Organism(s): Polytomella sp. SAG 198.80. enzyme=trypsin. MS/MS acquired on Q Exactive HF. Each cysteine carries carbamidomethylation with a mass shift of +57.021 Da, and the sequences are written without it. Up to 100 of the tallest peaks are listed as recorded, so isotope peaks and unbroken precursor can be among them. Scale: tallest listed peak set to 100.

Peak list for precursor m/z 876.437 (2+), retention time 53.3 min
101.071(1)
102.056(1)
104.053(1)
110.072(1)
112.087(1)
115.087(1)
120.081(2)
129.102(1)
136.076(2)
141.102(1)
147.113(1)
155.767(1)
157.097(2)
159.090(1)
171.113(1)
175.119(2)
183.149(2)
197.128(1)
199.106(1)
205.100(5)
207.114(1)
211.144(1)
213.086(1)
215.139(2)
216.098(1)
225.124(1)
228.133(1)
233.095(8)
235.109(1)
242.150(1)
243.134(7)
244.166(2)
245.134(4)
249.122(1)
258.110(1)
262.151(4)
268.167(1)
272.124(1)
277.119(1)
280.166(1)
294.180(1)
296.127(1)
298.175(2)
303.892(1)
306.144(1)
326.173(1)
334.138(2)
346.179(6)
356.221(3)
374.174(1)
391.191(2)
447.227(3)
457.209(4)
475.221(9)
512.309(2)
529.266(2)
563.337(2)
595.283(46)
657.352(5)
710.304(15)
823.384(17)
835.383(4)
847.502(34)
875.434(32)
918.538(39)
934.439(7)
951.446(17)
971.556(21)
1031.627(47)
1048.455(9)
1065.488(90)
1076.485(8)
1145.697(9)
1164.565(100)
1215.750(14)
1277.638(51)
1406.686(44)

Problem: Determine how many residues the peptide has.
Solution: Length: 15 residues.

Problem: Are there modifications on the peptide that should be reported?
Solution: Nope.

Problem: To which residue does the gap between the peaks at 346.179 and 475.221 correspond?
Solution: The gap amounts to 129.042; the matching residue is glutamate (E) at residue mass 129.043.

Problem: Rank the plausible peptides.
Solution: TMLEIVNQLDGFESR [0.99]

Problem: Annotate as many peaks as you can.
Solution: 101.071 immonium Q | 102.056 immonium E | 104.053 immonium M | 112.087 immonium R-NH3 | 120.081 immonium F | 175.119 y1 | 205.100 a2 | 215.139 internal LE-CO | 225.124 internal LE-H2O | 233.095 b2 | 242.150 internal QL | 243.134 internal LE | 249.122 internal FE-CO | 262.151 y2 | 277.119 internal FE | 334.138 internal GFE | 346.179 b3 | 374.174 internal MLE | 391.191 y3 | 447.227 a4 | 457.209 b4-H2O | 475.221 b4 | 595.283 y5 | 710.304 y6 | 823.384 y7 | 934.439 y8-NH3 | 951.446 y8 | 1048.455 y9-NH3 | 1065.488 y9 | 1164.565 y10 | 1277.638 y11 | 1406.686 y12
Likely also present: TTFGEALLAPTVIYVR, charge 2, m/z 875.99; its peaks: 847.502 y7 | 918.538 y8 | 1031.627 y9 | 1215.750 y11